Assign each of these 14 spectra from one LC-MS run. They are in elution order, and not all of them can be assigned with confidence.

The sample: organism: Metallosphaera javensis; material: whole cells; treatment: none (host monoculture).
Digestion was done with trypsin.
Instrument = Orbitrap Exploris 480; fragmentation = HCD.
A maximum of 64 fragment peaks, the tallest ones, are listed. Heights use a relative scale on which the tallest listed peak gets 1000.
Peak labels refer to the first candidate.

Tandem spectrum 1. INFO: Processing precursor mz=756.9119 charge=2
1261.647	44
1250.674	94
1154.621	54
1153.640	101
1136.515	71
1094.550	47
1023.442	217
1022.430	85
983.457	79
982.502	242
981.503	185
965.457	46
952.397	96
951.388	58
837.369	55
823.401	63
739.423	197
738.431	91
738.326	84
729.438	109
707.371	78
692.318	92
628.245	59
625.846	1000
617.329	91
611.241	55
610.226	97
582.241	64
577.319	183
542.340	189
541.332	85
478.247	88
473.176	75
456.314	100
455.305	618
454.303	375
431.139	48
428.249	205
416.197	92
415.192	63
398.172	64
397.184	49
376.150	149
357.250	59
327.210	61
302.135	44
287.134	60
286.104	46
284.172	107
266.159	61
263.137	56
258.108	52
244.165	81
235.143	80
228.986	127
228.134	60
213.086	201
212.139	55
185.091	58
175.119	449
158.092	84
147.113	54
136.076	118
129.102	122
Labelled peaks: 175.119 -> y1, 1153.640 -> y10, 577.319 -> y10²⁺, 1250.674 -> y11, 625.846 -> y11²⁺, 707.371 -> y12²⁺, 263.137 -> b2, 158.092 -> y1-NH3, 617.329 -> y11-NH3²⁺, 235.143 -> a2, 357.250 -> LK[Methyl]T internal, 136.076 -> immonium Y
Best candidate: VYPPNLK[Methyl]TENAPR 0.25; alternatively VYPPNLKTE[Methyl]NAPR 0.10
Same sequence; the site is what is uncertain.

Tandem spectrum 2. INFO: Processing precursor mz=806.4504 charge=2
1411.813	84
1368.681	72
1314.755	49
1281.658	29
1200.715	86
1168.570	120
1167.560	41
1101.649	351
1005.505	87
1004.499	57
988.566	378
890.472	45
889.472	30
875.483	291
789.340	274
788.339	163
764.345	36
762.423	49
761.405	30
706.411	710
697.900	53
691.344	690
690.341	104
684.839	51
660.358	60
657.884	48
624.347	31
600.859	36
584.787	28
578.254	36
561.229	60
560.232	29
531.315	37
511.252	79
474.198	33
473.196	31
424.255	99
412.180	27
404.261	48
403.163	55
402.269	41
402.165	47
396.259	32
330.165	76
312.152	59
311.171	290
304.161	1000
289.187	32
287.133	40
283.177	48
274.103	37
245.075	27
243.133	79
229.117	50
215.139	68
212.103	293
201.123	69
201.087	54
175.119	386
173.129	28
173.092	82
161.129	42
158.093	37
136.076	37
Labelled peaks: no assignments
Best candidate: no confident match

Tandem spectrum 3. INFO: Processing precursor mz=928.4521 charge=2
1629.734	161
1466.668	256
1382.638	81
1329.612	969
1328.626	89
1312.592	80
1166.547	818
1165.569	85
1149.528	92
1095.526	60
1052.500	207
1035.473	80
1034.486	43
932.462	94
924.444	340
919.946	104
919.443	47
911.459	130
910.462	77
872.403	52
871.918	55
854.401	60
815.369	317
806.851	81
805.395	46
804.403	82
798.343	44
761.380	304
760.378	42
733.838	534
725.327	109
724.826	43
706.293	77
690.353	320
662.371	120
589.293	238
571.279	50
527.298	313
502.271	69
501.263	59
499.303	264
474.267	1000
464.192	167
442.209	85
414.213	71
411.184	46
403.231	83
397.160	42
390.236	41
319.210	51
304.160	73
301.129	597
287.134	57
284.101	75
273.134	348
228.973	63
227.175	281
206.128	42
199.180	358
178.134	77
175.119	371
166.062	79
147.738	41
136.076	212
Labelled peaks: 175.119 -> y1, 304.160 -> y2, 403.231 -> y3, 474.267 -> y4, 589.293 -> y5, 761.380 -> y7, 924.444 -> y8, 1052.500 -> y9, 1329.612 -> y11, 1466.668 -> y12, 733.838 -> y12²⁺, 1629.734 -> y13, 815.369 -> y13²⁺, 871.918 -> y14²⁺, 227.175 -> b2, 390.236 -> b3, 527.298 -> b4, 690.353 -> b5, 804.403 -> b6, 932.462 -> b7, 1095.526 -> b8, 1382.638 -> b11, 287.134 -> y2-NH3, 571.279 -> y5-H2O, 1034.486 -> y9-H2O, 1035.473 -> y9-NH3, 1312.592 -> y11-NH3, 724.826 -> y12-H2O²⁺, 725.327 -> y12-NH3²⁺, 806.851 -> y13-NH3²⁺, 1149.528 -> b9-NH3, 199.180 -> a2, 499.303 -> a4, 919.443 -> prec-H2O²⁺, 919.946 -> prec-NH3²⁺, 273.134 -> YH-CO internal, 301.129 -> YH internal, 414.213 -> IYH internal, 464.192 -> YHY internal, 136.076 -> immonium Y
Best candidate: LIYHYNQYATN[Deamidated]AVER 0.99

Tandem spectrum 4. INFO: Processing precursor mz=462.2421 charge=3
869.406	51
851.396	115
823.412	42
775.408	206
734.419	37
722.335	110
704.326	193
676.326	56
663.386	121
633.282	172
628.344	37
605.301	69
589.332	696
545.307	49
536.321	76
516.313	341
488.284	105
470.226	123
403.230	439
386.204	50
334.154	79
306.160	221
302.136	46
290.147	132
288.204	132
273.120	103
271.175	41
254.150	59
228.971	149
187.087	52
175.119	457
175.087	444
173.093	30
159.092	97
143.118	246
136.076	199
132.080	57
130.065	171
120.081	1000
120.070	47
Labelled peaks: 175.119 -> y1, 290.147 -> y2, 403.230 -> y3, 516.313 -> y4, 663.386 -> y5, 734.419 -> y6, 628.344 -> y10²⁺, 722.335 -> b6, 869.406 -> b7, 273.120 -> y2-NH3, 386.204 -> y3-NH3, 470.226 -> b4-H2O, 633.282 -> b5-H2O, 704.326 -> b6-H2O, 851.396 -> b7-H2O, 120.081 -> immonium F, 136.076 -> immonium Y
Best candidate: ESEK[Methyl]YAFLLDR 0.55; alternatively ESE[Methyl]KYAFLLDR 0.20; alternatively E[Methyl]SEKYAFLLDR 0.15
Same sequence; the site is what is uncertain.

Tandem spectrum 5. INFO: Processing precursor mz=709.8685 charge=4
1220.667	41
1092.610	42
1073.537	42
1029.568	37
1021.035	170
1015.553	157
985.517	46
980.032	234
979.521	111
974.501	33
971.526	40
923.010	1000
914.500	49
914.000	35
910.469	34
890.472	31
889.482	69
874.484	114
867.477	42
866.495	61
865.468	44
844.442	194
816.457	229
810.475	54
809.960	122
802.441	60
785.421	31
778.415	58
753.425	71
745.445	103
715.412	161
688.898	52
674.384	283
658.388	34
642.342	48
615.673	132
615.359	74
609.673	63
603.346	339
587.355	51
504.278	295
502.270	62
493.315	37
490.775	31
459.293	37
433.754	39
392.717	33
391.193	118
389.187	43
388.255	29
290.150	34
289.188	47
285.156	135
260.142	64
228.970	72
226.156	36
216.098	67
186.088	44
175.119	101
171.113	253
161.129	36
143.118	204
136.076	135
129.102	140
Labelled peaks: 175.119 -> y1, 290.150 -> y2, 985.517 -> y18²⁺, 260.142 -> b2, 389.187 -> b3, 502.270 -> b4, 615.359 -> b5, 778.415 -> b6, 844.442 -> b15²⁺, 974.501 -> b17²⁺, 186.088 -> b3-H2O²⁺, 1073.537 -> b19-NH3²⁺, 136.076 -> immonium Y
Best candidate: MKEIIYSENSPKPIGPYSQAVLVDR isolated at M+2 0.45; alternatively MKEIIYSENSPKPIGPYSQ[Deamidated]AVLVDR isolated at M+1 0.40
The 1 Da shift has two readings: isotope or deamidation.

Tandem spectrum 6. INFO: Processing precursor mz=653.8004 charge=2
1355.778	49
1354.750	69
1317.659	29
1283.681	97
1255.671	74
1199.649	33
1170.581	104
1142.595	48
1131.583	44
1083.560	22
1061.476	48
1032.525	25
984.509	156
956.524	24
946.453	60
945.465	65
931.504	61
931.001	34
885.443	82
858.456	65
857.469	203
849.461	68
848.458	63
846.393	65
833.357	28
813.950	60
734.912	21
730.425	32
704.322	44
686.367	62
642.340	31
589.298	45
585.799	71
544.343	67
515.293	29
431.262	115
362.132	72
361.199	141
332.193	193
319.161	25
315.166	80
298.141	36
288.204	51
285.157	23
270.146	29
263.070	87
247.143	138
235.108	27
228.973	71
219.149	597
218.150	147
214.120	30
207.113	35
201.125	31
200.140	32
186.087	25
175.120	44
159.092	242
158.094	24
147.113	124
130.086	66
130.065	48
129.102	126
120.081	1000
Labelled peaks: 175.120 -> y1, 361.199 -> y2, 589.298 -> y4, 686.367 -> y5, 846.393 -> y6, 945.465 -> y7, 263.070 -> b2, 362.132 -> b3, 158.094 -> y1-NH3, 298.141 -> b3-CH4SO, 159.092 -> immonium W
Best candidate: M[Oxidation]DVVC[Carbamidomethyl]PIDWR 0.90
Cleavage: one end was not made by the enzyme

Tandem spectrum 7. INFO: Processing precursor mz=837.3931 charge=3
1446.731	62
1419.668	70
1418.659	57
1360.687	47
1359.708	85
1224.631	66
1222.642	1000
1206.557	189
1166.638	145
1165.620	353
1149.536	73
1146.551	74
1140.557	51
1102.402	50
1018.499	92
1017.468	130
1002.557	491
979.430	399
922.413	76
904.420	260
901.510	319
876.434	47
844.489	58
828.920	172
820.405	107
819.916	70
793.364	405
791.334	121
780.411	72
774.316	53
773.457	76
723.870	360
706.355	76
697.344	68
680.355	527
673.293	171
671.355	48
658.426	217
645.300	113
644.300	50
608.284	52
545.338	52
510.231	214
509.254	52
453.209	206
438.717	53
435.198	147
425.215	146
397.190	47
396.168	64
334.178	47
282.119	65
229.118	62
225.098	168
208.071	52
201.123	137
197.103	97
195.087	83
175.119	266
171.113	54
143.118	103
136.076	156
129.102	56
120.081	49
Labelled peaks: 175.119 -> y1, 435.198 -> y3, 793.364 -> y6, 397.190 -> y6²⁺, 922.413 -> y7, 979.430 -> y8, 1149.536 -> y10, 1206.557 -> y11, 904.420 -> b8, 1146.551 -> b10, 1418.659 -> b14, 608.284 -> b11-H2O²⁺, 644.300 -> b12-NH3²⁺, 120.081 -> immonium F, 1419.668 -> b14 13C
Best candidate: SSVREDMVVE[Methyl]SAGGLGEPNFMER 0.30

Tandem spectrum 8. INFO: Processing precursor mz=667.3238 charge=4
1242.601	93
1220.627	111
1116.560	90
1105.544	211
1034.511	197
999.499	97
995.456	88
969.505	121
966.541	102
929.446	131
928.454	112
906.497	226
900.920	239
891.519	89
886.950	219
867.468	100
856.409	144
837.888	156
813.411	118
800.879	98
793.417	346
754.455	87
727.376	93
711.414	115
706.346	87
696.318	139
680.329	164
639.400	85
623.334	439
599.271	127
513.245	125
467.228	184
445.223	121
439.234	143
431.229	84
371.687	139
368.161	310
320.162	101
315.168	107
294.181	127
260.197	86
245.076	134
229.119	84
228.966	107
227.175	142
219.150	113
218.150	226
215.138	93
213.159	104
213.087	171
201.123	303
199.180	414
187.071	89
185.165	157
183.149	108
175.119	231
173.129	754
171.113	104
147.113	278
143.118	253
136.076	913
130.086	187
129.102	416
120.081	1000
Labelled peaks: no assignments
Best candidate: no reliable match

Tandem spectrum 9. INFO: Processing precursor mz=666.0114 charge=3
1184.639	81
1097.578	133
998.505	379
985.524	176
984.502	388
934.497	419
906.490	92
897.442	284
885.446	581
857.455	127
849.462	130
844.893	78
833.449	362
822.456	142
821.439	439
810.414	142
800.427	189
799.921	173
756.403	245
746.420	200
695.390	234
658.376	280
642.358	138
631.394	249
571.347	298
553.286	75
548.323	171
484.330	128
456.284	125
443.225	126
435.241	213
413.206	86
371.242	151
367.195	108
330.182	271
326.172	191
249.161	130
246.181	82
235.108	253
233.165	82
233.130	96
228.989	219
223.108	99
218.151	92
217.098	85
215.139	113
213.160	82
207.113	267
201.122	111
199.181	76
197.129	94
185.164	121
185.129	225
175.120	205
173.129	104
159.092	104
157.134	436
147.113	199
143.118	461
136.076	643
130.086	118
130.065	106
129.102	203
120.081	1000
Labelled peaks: 175.120 -> y1, 435.241 -> y3, 548.323 -> y4, 695.390 -> y5, 810.414 -> y6, 897.442 -> y7, 998.505 -> y8, 185.129 -> b2, 456.284 -> b4, 642.358 -> b5, 756.403 -> b6, 885.446 -> b7, 443.225 -> b7²⁺, 371.242 -> y3-CH4SO, 631.394 -> y5-CH4SO, 746.420 -> y6-CH4SO, 833.449 -> y7-CH4SO, 934.497 -> y8-CH4SO, 157.134 -> a2, 857.455 -> a7, 120.081 -> immonium F, 159.092 -> immonium W
Best candidate: ALK[Methyl]EWNELTSDFIIM[Oxidation]R 0.65; alternatively ALKE[Methyl]WNELTSDFIIM[Oxidation]R 0.20
Same sequence; the site is what is uncertain.

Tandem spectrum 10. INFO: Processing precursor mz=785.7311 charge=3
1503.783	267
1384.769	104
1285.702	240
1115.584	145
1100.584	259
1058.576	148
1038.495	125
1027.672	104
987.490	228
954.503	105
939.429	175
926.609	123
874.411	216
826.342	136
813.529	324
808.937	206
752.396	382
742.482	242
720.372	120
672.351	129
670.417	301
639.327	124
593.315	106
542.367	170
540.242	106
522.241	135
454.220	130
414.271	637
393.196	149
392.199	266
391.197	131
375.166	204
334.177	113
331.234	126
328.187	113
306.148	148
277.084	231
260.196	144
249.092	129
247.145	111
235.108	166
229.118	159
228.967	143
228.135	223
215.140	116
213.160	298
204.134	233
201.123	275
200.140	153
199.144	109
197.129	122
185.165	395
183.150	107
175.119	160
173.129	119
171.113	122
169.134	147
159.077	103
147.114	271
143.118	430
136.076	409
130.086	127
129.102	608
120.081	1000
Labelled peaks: 147.114 -> y1, 260.196 -> y2, 331.234 -> y3, 1058.576 -> y9, 1285.702 -> y12, 1384.769 -> y13, 277.084 -> b2, 129.102 -> y1-H2O, 130.086 -> y1-NH3, 249.092 -> a2
Best candidate: M[Oxidation]ETLDIDHVGVAVENLEE[Methyl]AIK 0.15; alternatively M[Oxidation]ETLDIDHVGVAVE[Methyl]NLEEAIK 0.10; alternatively M[Oxidation]ETLDIDHVGVAVENLE[Methyl]EAIK 0.10
Same sequence; the site is what is uncertain.

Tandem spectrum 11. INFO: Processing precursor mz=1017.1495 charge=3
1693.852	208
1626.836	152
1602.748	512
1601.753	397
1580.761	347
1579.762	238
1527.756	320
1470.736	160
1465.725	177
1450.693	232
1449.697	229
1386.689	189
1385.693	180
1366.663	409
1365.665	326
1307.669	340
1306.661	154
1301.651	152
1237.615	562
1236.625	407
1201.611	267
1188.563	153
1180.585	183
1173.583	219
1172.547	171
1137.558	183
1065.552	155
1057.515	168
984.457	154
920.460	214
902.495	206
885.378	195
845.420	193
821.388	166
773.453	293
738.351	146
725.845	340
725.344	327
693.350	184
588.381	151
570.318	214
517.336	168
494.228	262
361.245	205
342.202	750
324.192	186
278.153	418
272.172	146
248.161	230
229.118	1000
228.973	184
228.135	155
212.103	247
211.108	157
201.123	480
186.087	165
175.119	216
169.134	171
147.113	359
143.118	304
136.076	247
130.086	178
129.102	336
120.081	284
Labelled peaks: 147.113 -> y1, 278.153 -> y2, 494.228 -> y4, 738.351 -> y6, 885.378 -> y7, 984.457 -> y8, 1180.585 -> y10, 1237.615 -> y11, 1057.515 -> b10, 1188.563 -> b11, 1301.651 -> b12, 1601.753 -> b15, 129.102 -> y1-H2O, 130.086 -> y1-NH3, 821.388 -> y7-CH4SO, 920.460 -> y8-CH4SO, 1602.748 -> b15 13C
Best candidate: GDLDNELAK[Methyl]SMLNADPNGPVVM[Oxidation]MITDMK 0.15; alternatively GD[Methyl]LDNELAKSMLNADPNGPVVM[Oxidation]MITDMK 0.10; alternatively GDLD[Methyl]NELAKSMLNADPNGPVVM[Oxidation]MITDMK 0.10
Same sequence; the site is what is uncertain.

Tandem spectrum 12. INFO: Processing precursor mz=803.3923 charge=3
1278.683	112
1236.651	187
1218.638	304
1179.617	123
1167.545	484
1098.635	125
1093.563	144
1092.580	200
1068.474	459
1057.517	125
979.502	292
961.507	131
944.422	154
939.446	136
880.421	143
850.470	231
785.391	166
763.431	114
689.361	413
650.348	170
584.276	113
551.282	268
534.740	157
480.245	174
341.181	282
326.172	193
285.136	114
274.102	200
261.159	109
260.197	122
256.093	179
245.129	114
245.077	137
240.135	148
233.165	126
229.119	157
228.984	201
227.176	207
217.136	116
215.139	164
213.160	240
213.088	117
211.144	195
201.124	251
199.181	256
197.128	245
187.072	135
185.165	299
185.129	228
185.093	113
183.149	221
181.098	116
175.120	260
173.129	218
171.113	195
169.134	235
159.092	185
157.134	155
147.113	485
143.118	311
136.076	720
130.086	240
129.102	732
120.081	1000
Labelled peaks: 147.113 -> y1, 944.422 -> y7, 1057.517 -> y8, 285.136 -> b2, 1068.474 -> b9, 534.740 -> b9²⁺, 1167.545 -> b10, 584.276 -> b10²⁺, 129.102 -> y1-H2O, 130.086 -> y1-NH3, 880.421 -> y7-CH4SO, 120.081 -> immonium F, 159.092 -> immonium W
Best candidate: FHPNVTQDEVIALSM[Oxidation]IM[Dioxidation]TWK 0.15; alternatively FHPNVTQDEVIALSMIM[Oxidation]TW[Dioxidation]K 0.10; alternatively FHPNVTQDEVIALSM[Oxidation]IMTW[Dioxidation]K 0.10
Same sequence; the site is what is uncertain.

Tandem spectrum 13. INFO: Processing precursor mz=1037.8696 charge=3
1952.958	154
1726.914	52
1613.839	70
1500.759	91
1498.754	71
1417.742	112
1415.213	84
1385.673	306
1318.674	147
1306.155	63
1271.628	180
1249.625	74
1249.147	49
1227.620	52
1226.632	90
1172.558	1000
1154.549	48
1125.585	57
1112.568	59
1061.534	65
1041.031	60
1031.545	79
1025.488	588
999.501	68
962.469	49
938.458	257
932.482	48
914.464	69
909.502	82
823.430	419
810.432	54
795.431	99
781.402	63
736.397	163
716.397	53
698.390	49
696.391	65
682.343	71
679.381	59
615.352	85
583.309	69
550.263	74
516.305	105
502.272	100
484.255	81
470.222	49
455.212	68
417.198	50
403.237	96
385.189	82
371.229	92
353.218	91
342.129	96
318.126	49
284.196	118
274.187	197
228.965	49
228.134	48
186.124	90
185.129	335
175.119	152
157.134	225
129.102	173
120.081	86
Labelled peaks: 175.119 -> y1, 274.187 -> y2, 679.381 -> y5, 736.397 -> y6, 823.430 -> y7, 938.458 -> y8, 185.129 -> b2, 284.196 -> b3, 371.229 -> b4, 502.272 -> b5, 615.352 -> b6, 716.397 -> b7, 353.218 -> b4-H2O, 484.255 -> b5-H2O, 698.390 -> b7-H2O, 157.134 -> a2, 1031.545 -> prec-H2O³⁺, 342.129 -> PED internal, 455.212 -> PEDL internal, 470.222 -> KPED internal, 120.081 -> immonium F
Best candidate: ALVSMLTTEVKPEDLLN[Deamidated]VFADSGYIEVR isolated at M+1 0.90

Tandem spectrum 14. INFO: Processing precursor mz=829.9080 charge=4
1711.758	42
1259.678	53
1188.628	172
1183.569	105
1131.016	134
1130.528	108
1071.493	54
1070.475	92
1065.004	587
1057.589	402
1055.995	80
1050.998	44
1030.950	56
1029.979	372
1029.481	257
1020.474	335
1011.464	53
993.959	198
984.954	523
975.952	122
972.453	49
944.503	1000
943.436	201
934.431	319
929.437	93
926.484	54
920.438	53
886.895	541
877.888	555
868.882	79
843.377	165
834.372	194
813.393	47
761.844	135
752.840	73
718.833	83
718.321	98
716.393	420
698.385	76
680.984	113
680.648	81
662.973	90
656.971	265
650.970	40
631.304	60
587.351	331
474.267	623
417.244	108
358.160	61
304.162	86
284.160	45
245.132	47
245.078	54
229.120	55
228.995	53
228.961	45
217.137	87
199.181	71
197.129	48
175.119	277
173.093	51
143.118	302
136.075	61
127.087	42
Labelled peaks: no assignments
Best candidate: no confident match